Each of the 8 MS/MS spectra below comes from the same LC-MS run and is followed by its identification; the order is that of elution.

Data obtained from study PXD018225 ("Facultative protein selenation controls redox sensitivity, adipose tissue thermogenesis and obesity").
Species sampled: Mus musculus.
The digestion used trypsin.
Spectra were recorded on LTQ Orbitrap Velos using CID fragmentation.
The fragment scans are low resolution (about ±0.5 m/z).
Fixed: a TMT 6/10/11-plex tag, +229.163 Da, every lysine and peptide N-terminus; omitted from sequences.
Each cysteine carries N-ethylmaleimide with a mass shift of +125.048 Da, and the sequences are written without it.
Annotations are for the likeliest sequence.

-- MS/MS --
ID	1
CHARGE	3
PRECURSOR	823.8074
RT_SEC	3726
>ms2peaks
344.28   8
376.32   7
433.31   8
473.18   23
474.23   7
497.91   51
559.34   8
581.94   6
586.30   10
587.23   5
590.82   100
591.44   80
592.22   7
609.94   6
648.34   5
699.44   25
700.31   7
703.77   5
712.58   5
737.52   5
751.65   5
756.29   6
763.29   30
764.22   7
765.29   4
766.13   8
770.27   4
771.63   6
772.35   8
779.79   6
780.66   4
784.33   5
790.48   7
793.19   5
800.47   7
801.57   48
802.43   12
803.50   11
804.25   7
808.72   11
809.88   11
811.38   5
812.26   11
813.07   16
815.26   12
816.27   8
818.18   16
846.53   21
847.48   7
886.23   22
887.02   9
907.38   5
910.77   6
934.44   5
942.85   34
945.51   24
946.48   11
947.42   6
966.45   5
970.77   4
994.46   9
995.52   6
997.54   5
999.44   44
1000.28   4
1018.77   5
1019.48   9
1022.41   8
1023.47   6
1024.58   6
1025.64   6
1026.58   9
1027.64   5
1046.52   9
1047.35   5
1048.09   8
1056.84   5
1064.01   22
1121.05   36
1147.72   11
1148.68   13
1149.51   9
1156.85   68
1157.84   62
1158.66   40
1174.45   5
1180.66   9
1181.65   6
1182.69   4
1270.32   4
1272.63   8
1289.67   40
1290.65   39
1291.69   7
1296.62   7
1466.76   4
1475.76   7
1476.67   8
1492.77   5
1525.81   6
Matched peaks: 376.32 -> y1 +K, 433.31 -> y2 +G, 790.48 -> y3 +K, 497.91 -> y5++ +GF, 1180.66 -> y7 +GE, 590.82 -> y7++, 648.34 -> y8++ +D, 712.58 -> y9++ +Q, 763.29 -> y10++ +T, 812.26 -> y11++ +V, 886.23 -> y12++ +F, 942.85 -> y13++ +L, 999.44 -> y14++ +I, 1064.01 -> y15++ +E, 344.28 -> b1 +N, 473.18 -> b2 +E, 586.30 -> b3 +I, 699.44 -> b4 +L, 846.53 -> b5 +F, 945.51 -> b6 +V, 1046.52 -> b7 +T, 1289.67 -> b9 +QD, 1475.76 -> b11 +GE, 1019.48 -> b14++ +GFK, 1272.63 -> b9-NH3, 474.23 -> b2 isotope, 587.23 -> b3 isotope, 700.31 -> b4 isotope, 847.48 -> b5 isotope, 946.48 -> b6 isotope, 1047.35 -> b7 isotope, 1181.65 -> y7 isotope, 1290.65 -> b9 isotope, 1476.67 -> b11 isotope
Rank 1: NEILFVTQDGEGFKGK
Posterior probability: 99%
Could also be: none
Monoisotopic mass: 2468.3884 Da
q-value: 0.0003
Protein's organism: Mus musculus
Neutral mass: 2468.400 Da

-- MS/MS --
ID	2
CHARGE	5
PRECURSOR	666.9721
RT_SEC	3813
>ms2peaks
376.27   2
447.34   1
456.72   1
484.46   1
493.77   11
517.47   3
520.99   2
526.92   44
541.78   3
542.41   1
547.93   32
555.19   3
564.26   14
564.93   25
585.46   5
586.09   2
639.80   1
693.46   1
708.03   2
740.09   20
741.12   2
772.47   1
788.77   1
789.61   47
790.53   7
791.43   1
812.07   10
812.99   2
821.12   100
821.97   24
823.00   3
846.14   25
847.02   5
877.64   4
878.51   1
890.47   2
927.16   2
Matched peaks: 821.12 -> y12++, 547.93 -> y12+++, 877.64 -> y13++ +L, 585.46 -> y13+++, 740.09 -> b8++, 789.61 -> b9++ +V, 846.14 -> b10++ +L, 812.07 -> y12-H2O++
Rank 1: HKLVCEGQVLPEMEIHLQTDAK
Posterior probability: 90%
Could also be: none
Monoisotopic mass: 3329.8084 Da
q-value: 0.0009
Protein's organism: Mus musculus
Neutral mass: 3329.824 Da

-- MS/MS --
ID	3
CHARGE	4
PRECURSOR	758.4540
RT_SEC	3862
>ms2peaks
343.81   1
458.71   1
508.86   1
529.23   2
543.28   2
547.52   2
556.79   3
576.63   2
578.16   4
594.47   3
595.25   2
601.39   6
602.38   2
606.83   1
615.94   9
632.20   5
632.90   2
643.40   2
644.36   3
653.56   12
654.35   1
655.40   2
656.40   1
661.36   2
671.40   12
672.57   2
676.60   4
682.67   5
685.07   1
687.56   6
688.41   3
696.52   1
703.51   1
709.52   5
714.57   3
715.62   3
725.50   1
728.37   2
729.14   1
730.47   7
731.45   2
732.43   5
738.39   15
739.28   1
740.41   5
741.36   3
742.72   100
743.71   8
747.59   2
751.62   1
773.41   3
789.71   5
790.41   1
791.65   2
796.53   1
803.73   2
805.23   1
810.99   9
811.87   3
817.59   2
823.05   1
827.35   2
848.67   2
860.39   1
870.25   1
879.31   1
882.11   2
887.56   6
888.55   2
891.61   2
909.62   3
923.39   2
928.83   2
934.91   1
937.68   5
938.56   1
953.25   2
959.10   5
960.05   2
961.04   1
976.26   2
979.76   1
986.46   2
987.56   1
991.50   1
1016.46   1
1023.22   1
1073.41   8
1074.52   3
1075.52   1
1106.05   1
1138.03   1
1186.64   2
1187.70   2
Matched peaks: 601.39 -> y5, 773.41 -> y7 +GD, 887.56 -> y8 +N, 1186.64 -> y11 +ISV, 615.94 -> b11+++, 653.56 -> b12+++ +I, 810.99 -> b17+++, 602.38 -> y5 isotope, 888.55 -> y8 isotope, 1187.70 -> y11 isotope
Rank 1: KVAGMAKPNM[Oxidation]IISVNGDLVTIR
Posterior probability: 90%
Could also be: KVAGM[Oxidation]AKPNMIISVNGDLVTIR 5%
Same sequence; the site is what is uncertain.
Monoisotopic mass: 3029.7702 Da
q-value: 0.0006
Protein's organism: Mus musculus
Neutral mass: 3029.787 Da

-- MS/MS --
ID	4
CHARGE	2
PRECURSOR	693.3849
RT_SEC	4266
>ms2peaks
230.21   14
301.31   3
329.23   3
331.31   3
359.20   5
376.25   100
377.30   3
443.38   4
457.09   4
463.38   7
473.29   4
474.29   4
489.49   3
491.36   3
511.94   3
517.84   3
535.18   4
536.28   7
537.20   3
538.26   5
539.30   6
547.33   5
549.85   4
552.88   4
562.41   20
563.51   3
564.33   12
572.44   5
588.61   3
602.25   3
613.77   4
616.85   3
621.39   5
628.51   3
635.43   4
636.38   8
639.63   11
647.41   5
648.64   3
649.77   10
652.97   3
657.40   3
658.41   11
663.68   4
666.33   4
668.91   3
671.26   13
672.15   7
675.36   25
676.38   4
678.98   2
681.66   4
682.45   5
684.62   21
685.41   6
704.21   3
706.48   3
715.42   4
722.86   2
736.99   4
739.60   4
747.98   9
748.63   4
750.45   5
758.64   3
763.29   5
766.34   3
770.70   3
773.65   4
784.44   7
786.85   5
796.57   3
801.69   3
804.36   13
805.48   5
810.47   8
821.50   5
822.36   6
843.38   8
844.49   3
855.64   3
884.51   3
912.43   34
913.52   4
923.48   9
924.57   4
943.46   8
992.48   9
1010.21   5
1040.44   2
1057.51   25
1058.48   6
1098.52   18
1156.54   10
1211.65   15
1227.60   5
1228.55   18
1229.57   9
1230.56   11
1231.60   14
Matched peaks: 474.29 -> y3 +WIR, 602.25 -> y4 +Q, 715.42 -> y5 +L, 943.46 -> y6 +C, 1057.51 -> y7 +N, 329.23 -> b1 +V, 443.38 -> b2 +N, 671.26 -> b3 +C, 784.44 -> b4 +L, 912.43 -> b5 +Q, 1098.52 -> b6 +W, 1211.65 -> b7 +I, 1040.44 -> y7-NH3, 766.34 -> b4-H2O, 301.31 -> a1, 684.62 -> precursor-H2O++, 672.15 -> b3 isotope, 913.52 -> b5 isotope, 1058.48 -> y7 isotope
Rank 1: VNCLQWIR
Posterior probability: 99%
Could also be: none
Monoisotopic mass: 1384.7488 Da
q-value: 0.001
Neutral mass: 1384.755 Da

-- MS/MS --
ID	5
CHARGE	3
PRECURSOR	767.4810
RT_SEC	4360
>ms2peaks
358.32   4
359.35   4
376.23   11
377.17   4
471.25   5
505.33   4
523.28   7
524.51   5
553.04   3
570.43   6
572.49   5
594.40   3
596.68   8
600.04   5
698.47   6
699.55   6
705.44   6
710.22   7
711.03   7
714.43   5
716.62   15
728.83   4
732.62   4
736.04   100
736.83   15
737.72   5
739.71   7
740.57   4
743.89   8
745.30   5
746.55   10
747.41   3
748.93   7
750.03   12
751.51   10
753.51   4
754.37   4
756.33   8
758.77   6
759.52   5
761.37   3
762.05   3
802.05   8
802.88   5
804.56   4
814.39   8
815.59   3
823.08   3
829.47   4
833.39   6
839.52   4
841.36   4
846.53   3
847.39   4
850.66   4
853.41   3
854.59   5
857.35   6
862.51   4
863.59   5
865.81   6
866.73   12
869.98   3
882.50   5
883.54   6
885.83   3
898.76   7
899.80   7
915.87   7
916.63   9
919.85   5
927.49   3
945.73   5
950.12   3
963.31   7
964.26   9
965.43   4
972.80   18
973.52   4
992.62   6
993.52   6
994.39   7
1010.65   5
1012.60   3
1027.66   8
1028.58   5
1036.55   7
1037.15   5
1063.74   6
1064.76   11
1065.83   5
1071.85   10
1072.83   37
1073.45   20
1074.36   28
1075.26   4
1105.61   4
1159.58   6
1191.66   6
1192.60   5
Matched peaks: 376.23 -> y1 +K, 505.33 -> y2 +E, 862.51 -> y3 +K, 1191.66 -> y6 +SLE, 596.68 -> y6++, 802.05 -> y10++, 471.25 -> b2 +QL, 570.43 -> b3 +V, 698.47 -> b4 +Q, 882.50 -> b6 +AL, 1010.65 -> b7 +Q, 751.51 -> b5-H2O, 1192.60 -> y6 isotope
Rank 1: QLVQALQVSLEKEK
Posterior probability: 99%
Could also be: none
Monoisotopic mass: 2299.4084 Da
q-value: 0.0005
Protein's organism: Mus musculus
Neutral mass: 2299.421 Da

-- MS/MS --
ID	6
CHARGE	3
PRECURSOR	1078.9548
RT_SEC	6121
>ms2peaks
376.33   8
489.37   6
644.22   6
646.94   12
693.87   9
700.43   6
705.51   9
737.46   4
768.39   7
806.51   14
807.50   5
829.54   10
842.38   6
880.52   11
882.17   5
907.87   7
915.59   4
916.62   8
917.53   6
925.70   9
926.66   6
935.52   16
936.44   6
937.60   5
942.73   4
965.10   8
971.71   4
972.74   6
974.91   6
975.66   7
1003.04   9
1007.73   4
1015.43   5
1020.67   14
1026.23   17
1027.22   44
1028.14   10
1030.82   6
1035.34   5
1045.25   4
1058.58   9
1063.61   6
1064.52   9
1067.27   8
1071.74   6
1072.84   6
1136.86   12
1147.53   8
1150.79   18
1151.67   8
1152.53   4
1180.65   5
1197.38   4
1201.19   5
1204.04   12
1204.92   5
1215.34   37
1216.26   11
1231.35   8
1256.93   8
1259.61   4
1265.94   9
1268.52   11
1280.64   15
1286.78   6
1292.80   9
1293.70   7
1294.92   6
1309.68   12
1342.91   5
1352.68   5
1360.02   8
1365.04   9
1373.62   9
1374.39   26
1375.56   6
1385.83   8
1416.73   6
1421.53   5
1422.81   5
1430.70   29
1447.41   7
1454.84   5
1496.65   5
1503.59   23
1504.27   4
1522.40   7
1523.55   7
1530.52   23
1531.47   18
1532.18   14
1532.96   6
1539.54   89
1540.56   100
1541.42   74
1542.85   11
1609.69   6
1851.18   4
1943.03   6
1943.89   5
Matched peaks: 376.33 -> y1 +K, 489.37 -> y2 +L, 705.51 -> y4 +SE, 806.51 -> y5 +T, 935.52 -> y6 +E, 1292.80 -> y7 +K, 646.94 -> y7++, 882.17 -> y10++ +CLE, 1147.53 -> y15++, 1204.04 -> y16++ +L, 1268.52 -> y17++ +E, 700.43 -> b2 +LK, 829.54 -> b3 +E, 942.73 -> b4 +L, 1071.74 -> b5 +E, 1286.78 -> b7 +SQ, 1385.83 -> b8 +V, 693.87 -> b8++, 1943.03 -> b12, 1150.79 -> b13++ +K, 1215.34 -> b14++ +E, 1265.94 -> b15++ +T, 1309.68 -> b16++ +S, 1373.62 -> b17++ +E, 1430.70 -> b18++ +L, 1454.84 -> b9-H2O, 1365.04 -> b17-H2O++, 925.70 -> y11++ or b4-NH3, 807.50 -> y5 isotope, 936.44 -> y6 isotope, 1293.70 -> y7 isotope, 1943.89 -> b12 isotope
Rank 1: LKELESQVSCLEKETSELK
Posterior probability: 99%
Could also be: none
Monoisotopic mass: 3233.8240 Da
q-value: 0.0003
Protein's organism: Mus musculus
Neutral mass: 3233.843 Da

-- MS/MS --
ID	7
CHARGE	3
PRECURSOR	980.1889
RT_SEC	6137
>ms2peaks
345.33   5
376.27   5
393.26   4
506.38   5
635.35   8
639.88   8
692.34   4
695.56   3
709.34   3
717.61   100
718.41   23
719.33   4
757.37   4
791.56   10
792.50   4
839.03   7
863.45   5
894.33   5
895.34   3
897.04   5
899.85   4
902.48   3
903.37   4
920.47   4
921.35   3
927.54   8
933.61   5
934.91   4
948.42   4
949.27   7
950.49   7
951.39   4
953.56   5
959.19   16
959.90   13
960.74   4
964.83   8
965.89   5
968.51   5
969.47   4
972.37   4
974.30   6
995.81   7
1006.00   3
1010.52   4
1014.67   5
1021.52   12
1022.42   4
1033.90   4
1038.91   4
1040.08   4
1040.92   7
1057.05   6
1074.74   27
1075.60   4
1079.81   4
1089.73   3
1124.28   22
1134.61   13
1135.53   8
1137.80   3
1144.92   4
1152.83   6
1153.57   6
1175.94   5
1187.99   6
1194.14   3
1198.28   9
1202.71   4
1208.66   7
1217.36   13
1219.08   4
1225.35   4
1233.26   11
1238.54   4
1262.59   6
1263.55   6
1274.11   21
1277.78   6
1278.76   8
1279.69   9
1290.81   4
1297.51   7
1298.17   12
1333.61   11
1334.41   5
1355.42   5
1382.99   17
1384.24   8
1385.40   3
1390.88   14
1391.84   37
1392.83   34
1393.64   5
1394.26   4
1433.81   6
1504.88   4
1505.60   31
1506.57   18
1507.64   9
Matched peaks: 345.33 -> y3 +AVR, 692.34 -> y6 +FAE, 791.56 -> y7 +V, 920.47 -> y8 +E, 1277.78 -> y9 +K, 1433.81 -> y11 +GV, 717.61 -> y11++, 839.03 -> y13++ +QD, 959.90 -> y15++ +LQ, 1152.83 -> y18++ +CSA, 1217.36 -> y19++ +E, 1274.11 -> y20++ +L, 393.26 -> b1 +Y, 506.38 -> b2 +L, 635.35 -> b3 +E, 863.45 -> b4 +C, 1021.52 -> b6 +SA, 1134.61 -> b7 +L, 1262.59 -> b8 +Q, 1390.88 -> b9 +Q, 1505.60 -> b10 +D, 1074.74 -> b14++, 1124.28 -> b15++ +V, 1233.26 -> b17++ +FA, 1333.61 -> b19++ +EA, 1382.99 -> b20++ +V, 792.50 -> y7 isotope, 1022.42 -> b6 isotope, 1135.53 -> b7 isotope, 1263.55 -> b8 isotope, 1506.57 -> b10 isotope
Rank 1: YLECSALQQDGVKEVFAEAVR
Posterior probability: 99%
Could also be: none
Monoisotopic mass: 2937.5312 Da
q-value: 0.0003
Protein's organism: Mus musculus
Neutral mass: 2937.545 Da

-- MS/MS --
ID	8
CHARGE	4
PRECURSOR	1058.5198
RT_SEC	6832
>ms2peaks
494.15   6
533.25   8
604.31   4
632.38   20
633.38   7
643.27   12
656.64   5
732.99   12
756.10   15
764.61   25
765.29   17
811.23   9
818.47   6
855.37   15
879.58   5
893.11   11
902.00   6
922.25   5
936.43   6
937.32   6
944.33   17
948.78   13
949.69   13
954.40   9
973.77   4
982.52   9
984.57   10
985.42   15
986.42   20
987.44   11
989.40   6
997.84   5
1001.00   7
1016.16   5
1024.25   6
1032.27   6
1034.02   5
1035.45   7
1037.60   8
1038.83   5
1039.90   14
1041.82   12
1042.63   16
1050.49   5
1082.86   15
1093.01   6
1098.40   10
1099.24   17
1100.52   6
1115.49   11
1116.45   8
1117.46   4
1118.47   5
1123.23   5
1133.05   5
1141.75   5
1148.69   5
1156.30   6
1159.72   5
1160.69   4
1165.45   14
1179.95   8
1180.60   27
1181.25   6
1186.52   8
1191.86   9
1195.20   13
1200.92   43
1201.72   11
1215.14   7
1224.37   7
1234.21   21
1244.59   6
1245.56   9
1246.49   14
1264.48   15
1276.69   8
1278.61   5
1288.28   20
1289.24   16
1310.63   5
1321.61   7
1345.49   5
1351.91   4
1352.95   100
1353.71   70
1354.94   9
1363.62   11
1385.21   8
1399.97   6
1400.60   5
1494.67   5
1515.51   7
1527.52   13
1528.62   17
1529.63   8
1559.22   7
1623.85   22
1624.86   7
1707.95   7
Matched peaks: 533.25 -> y4, 632.38 -> y5 +V, 818.47 -> y6 +W, 986.42 -> y8 +PA, 1115.49 -> y9 +E, 1244.59 -> y10 +E, 1527.52 -> y13 +PGE, 764.61 -> y13++, 811.23 -> b10++, 984.57 -> b13++ +YIA, 1180.60 -> b16++ +DLY, 1288.28 -> b18++ +SE, 1352.95 -> b19++ +E, 633.38 -> y5 isotope, 987.44 -> y8 isotope, 1116.45 -> y9 isotope
Rank 1: NKDGYVQVEEYIADLYSEEPGEEEPAWVQTER
Posterior probability: 99%
Could also be: none
Monoisotopic mass: 4230.0323 Da
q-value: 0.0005
Protein's organism: Mus musculus
Neutral mass: 4230.050 Da